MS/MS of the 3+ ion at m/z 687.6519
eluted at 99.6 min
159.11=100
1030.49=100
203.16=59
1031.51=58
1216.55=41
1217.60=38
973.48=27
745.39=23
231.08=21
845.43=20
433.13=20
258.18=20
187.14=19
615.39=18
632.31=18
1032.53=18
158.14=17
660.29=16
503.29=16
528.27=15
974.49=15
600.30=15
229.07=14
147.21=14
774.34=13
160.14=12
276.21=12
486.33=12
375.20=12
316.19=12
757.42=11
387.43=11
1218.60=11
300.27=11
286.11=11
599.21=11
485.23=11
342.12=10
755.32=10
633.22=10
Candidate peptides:
1. MVSDINNAWGC[Nethylmaleimide]LEQVEK (99%)
Chemical formula: C88H137N23O30S2 | Calculated monoisotopic mass: 2059.9343 Da | Cleavages seen: 13 of 16 | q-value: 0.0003 | Precursor neutral mass: 2059.934 Da | Order not fixed by the main ion series: M1-V2, S3-D4, I5-N6
Peak assignments: 147.21 -> y1 | 159.11 -> W immonium | 203.16 -> a2 | 231.08 -> b2 | 258.18 -> y2-H2O | 276.21 -> y2 | 375.20 -> y3 | 433.13 -> b4 | 485.23 -> y4-H2O | 486.33 -> y4-NH3 | 503.29 -> y4 | 528.27 -> b5-H2O | 615.39 -> y5-NH3 | 632.31 -> y5 | 660.29 -> b6 | 745.39 -> y6 | 757.42 -> b7-NH3 | 774.34 -> b7 | 845.43 -> b8 | 973.48 -> y7 | 974.49 -> y7 M+1 | 1030.49 -> y8 | 1216.55 -> y9 | 1217.60 -> y9 M+1

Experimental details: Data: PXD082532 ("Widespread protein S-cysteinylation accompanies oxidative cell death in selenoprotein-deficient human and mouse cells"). Species in the dataset: Homo sapiens and Mus musculus. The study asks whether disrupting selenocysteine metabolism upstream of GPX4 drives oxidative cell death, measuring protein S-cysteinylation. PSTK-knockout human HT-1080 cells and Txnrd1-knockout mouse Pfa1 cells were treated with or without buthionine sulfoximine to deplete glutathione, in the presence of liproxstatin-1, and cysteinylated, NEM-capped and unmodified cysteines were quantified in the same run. Conditions of this sample: extract: in-gel tryptic digest. The proteins underwent trypsin digestion. The mass spectrometer used was Orbitrap Fusion Lumos, with HCD as the fragmentation method. Fragment tolerance: 0.5 m/z.